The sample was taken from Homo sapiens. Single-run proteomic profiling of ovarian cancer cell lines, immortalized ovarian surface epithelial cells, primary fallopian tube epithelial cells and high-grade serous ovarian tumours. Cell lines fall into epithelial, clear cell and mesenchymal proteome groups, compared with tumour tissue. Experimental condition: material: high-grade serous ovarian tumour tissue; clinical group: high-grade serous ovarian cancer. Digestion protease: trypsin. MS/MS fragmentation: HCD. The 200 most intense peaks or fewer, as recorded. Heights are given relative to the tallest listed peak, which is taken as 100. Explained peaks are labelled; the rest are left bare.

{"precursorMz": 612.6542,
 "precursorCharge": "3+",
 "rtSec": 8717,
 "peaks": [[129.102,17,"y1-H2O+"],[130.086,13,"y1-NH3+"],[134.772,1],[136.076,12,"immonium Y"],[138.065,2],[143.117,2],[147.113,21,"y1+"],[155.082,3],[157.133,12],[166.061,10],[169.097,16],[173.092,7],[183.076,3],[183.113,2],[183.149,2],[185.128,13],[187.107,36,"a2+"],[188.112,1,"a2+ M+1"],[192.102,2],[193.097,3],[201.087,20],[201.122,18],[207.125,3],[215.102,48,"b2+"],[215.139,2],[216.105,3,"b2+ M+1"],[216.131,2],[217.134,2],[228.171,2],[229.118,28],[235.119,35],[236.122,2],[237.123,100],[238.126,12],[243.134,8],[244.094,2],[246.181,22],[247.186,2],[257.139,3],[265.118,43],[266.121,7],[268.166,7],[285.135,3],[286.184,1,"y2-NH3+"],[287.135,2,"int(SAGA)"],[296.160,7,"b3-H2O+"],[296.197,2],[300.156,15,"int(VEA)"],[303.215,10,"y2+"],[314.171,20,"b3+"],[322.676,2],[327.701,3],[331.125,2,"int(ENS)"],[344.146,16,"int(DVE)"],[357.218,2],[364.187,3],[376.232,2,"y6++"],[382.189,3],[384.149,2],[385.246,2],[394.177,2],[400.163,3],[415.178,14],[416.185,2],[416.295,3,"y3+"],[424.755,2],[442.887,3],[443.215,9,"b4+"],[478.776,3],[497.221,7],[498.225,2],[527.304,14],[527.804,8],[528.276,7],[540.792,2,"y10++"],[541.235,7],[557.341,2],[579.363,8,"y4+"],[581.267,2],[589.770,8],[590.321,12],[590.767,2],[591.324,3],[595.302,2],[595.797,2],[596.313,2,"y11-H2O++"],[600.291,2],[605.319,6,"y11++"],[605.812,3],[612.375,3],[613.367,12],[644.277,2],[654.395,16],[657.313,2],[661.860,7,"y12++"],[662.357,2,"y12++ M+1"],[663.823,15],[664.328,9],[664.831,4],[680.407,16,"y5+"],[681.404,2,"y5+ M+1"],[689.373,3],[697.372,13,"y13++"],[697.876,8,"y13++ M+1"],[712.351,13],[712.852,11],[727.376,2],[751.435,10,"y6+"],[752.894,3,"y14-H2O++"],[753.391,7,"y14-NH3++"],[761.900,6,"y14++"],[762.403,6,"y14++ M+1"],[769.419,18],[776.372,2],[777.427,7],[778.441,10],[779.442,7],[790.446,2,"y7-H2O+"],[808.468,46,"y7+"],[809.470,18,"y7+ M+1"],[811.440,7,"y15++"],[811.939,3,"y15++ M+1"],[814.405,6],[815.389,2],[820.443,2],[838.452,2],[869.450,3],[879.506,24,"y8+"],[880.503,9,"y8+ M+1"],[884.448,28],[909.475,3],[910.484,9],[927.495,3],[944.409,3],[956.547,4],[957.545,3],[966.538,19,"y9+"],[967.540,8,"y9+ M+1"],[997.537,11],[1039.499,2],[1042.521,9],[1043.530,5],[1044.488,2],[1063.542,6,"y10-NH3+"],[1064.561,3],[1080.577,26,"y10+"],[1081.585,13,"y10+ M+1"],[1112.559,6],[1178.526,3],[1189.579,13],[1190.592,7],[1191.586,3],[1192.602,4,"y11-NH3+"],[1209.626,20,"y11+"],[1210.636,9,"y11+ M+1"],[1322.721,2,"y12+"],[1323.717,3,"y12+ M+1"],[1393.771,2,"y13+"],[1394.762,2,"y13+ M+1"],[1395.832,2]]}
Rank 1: VDVEALENSAGATYIRK - 99%
Monoisotopic mass: 1834.9425 Da | Error: -0.9 ppm | Explained intensity: 41% | Cleavages seen: 15 of 16 | Protein's organism: Homo sapiens | Order not shown by the fragments: V1-D2